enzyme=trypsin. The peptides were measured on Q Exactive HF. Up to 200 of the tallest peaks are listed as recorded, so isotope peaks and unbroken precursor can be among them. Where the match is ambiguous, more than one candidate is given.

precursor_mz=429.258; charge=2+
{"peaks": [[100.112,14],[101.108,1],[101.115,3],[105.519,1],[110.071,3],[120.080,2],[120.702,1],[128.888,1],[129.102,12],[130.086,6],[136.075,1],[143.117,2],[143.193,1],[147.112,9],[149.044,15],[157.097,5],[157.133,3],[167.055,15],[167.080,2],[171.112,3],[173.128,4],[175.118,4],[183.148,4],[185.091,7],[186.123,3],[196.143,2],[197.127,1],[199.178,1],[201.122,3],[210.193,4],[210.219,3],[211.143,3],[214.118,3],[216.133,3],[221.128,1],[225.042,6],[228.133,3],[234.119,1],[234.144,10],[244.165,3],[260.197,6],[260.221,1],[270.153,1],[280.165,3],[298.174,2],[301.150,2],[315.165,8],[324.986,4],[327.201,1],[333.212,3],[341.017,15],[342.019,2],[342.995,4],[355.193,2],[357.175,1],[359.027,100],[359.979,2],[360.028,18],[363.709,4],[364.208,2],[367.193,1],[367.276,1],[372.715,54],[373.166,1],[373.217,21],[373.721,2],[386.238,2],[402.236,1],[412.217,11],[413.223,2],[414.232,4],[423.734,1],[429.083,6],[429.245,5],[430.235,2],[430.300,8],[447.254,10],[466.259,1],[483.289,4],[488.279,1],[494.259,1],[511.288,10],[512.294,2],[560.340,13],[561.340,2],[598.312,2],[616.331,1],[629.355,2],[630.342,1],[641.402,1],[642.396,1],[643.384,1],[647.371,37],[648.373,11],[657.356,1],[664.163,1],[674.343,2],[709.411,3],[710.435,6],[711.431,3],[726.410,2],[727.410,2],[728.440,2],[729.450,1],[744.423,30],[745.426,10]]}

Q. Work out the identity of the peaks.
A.
101.108	Imm-K
129.102	y1-H2O
130.086	y1-NH3
147.112	y1
183.148	a2
211.143	b2
216.133	y2-H2O
234.144	y2
280.165	b3-H2O
298.174	b3
301.150	int. NVS
315.165	int. SIN
327.201	int. INV
333.212	y3
363.709	y7-H2O^2+
364.208	y7-H2O^2+ 13C
372.715	y7^2+
373.217	y7^2+ 13C
373.721	y7^2+ 13C2
412.217	int. PSIN
413.223	int. PSIN 13C
414.232	int. SINV
429.245	y4-H2O
447.254	y4
511.288	int. PSINV
512.294	int. PSINV 13C
560.340	y5
561.340	y5 13C
629.355	y6-H2O
630.342	y6-NH3
647.371	y6
648.373	y6 13C
726.410	y7-H2O
744.423	y7
745.426	y7 13C

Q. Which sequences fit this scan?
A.
* IPSINVSK	confident

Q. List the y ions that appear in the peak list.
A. y1, y2, y3, y4, y5, y6 and y7.